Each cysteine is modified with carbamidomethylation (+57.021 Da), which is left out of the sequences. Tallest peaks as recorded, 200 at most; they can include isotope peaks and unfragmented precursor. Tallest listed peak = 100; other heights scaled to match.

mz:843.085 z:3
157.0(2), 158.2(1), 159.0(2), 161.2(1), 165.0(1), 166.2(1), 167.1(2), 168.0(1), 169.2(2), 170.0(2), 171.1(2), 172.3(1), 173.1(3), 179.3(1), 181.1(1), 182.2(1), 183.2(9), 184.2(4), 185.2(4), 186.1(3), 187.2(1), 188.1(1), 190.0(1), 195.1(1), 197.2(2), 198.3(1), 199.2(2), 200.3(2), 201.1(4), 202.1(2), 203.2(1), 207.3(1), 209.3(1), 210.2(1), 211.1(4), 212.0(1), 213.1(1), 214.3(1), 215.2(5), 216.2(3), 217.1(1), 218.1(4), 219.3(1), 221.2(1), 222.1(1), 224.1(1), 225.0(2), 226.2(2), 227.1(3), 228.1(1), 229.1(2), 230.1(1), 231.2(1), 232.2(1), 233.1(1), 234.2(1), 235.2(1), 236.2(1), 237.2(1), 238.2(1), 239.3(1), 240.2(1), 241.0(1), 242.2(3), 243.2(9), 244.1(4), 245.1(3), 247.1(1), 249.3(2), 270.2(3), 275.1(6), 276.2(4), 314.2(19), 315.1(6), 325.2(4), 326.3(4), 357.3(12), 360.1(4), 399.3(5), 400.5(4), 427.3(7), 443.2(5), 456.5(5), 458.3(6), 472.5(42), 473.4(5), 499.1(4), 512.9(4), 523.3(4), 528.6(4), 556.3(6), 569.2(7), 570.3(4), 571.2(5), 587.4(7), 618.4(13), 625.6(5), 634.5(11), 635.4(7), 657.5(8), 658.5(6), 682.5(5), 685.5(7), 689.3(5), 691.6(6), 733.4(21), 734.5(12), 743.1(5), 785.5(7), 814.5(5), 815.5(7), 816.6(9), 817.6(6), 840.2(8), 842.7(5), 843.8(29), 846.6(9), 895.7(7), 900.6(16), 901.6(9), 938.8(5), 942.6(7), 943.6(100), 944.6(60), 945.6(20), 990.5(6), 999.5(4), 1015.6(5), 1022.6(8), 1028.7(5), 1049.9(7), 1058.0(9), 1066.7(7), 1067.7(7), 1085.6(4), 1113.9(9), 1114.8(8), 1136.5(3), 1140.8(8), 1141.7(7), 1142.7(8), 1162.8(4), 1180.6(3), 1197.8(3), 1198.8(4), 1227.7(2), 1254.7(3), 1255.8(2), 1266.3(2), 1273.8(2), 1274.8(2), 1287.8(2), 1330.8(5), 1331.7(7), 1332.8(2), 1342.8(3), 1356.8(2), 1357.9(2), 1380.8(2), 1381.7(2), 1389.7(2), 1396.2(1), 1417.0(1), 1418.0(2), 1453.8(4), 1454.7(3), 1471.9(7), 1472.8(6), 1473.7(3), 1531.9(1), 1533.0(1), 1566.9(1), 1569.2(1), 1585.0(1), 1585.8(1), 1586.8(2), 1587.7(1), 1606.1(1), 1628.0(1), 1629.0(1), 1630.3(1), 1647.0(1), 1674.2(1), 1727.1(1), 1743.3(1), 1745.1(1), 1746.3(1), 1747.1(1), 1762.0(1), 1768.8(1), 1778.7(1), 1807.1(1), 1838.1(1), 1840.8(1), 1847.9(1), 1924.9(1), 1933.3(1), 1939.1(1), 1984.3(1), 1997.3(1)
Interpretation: LEAIETQDPSLGCGLPLN[+0.9840]CTPIK
Confidence: almost certain, 99%
PTMs: deamidation on N18; Matched intensity: 44%; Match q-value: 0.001; Protein: Histone chaperone ASF1B (ASF1B, Q9NVP2); Protein positions: 160-182
Ions assigned:
m/z 943.6: y8
m/z 944.6: y8 13C
m/z 472.5: y8++
m/z 733.4: y6
m/z 314.2: b3
m/z 900.6: b8
m/z 618.4: y5
m/z 357.3: y3
m/z 734.5: y6 13C
m/z 243.2: b2
m/z 901.6: b8 13C
m/z 846.6: y7
m/z 1113.9: y10
m/z 657.5: b6
m/z 1471.9: b14
m/z 427.3: b4
m/z 785.5: b7
m/z 458.3: y4
m/z 556.3: b5
m/z 1472.8: b14 13C
m/z 814.5: y15++
m/z 1330.8: y12
m/z 215.2: a2
m/z 1453.8: b14-H2O
m/z 1180.6: b11-NH3
m/z 1254.7: b12
m/z 1454.7: b14-H2O 13C
m/z 1197.8: b11
m/z 1273.8: y11
m/z 1255.8: b12 13C
m/z 1274.8: y11 13C

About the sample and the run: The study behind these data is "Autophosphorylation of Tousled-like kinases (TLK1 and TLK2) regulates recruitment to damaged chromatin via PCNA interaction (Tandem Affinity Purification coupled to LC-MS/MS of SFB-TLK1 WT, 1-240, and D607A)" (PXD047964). In terms of species, the sample is from Homo sapiens. The sample: strain: HEK293T; material: cells; treatment: tandem affinity purification with SFB-TLK1 bait; extract: streptavidin and S-protein affinity purified complexes. The digest was prepared with trypsin. Mass spectrometer: Orbitrap Fusion Lumos. Low-resolution MS/MS; allow 0.5 m/z on fragment masses.